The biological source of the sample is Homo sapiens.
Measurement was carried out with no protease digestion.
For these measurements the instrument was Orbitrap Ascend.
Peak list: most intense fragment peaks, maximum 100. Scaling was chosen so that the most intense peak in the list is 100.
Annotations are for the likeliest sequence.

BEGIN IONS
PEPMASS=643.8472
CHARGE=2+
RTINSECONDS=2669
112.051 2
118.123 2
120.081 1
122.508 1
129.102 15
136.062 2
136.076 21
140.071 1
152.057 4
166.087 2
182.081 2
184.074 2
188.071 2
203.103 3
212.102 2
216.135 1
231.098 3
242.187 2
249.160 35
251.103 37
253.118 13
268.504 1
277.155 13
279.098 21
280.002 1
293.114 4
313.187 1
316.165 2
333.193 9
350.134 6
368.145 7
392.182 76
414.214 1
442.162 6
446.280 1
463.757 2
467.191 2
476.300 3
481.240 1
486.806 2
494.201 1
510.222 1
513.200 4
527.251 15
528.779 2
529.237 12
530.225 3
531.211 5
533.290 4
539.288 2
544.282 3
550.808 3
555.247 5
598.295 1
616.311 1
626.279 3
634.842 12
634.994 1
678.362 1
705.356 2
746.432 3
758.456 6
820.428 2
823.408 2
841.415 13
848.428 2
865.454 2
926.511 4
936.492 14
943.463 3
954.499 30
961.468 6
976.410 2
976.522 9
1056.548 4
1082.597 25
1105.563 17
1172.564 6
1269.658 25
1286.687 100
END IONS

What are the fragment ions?
- y2 +KW, 333.193
- y3 +I, 446.280
- y6 +PSK, 758.456
- b3 +QER, 414.214
- b4 +D, 529.237
- b7 +PSK, 841.415
- b8 +I, 954.499
- b9 +K, 1082.597
- y2-NH3, 316.165
- b7-H2O, 823.408
- b8-H2O, 936.492
- b9-NH3^2+, 533.290
- a8, 926.511
- parent-H2O^2+, 634.842
- parent, 1286.687

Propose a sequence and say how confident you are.
QERDPSKIKW
Estimated confidence: near certain

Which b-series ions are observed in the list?
b3, b4, b7, b8 and b9.

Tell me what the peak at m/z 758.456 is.
m/z 758.456 is due to y6, that is, the last 6 residues (PSKIKW), charge 1+.

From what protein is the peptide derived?
Glyceraldehyde-3-phosphate dehydrogenase (GAPDH, P04406), residues 78 to 87.